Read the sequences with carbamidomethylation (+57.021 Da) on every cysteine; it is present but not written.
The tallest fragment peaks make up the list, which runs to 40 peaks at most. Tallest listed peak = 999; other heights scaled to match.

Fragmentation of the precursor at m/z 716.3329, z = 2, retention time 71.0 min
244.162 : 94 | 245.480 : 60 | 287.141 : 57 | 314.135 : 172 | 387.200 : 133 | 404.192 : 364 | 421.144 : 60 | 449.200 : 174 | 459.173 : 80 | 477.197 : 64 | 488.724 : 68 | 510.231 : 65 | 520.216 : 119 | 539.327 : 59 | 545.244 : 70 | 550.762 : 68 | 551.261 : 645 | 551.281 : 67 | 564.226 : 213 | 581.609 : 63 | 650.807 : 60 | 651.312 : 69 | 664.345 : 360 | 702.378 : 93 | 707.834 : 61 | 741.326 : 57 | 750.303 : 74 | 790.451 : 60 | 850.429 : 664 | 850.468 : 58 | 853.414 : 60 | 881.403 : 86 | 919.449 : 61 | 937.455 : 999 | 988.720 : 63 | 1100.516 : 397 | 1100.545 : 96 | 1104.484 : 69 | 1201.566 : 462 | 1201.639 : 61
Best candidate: TETYSWLFCPK
Confidence in the match: 99%
Modifications: only the fixed ones; Molecular formula: C67H94N14O19S; Calculated mass: 1430.6540 Da; Measured neutral mass: 1430.651 Da
Marked peaks:
244.162 : 94 y2 | 245.480 : 60 ? | 287.141 : 57 ? | 314.135 : 172 b3-H2O | 387.200 : 133 int SWL | 404.192 : 364 y3 | 421.144 : 60 ? | 449.200 : 174 ? | 459.173 : 80 ? | 477.197 : 64 b4-H2O | 488.724 : 68 ? | 510.231 : 65 ? | 520.216 : 119 ? | 539.327 : 59 ? | 545.244 : 70 ? | 550.762 : 68 y8++ | 551.261 : 645 y4 | 551.281 : 67 ? | 564.226 : 213 b5-H2O | 581.609 : 63 ? | 650.807 : 60 ? | 651.312 : 69 ? | 664.345 : 360 y5 | 702.378 : 93 ? | 707.834 : 61 ? | 741.326 : 57 ? | 750.303 : 74 b6-H2O | 790.451 : 60 ? | 850.429 : 664 y6 | 850.468 : 58 ? | 853.414 : 60 ? | 881.403 : 86 b7 | 919.449 : 61 y7-H2O | 937.455 : 999 y7 | 988.720 : 63 ? | 1100.516 : 397 y8 | 1100.545 : 96 ? | 1104.484 : 69 ? | 1201.566 : 462 y9 | 1201.639 : 61 ?

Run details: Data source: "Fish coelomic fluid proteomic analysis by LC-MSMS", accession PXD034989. Cleavage enzyme: trypsin. Instrument | timsTOF Pro.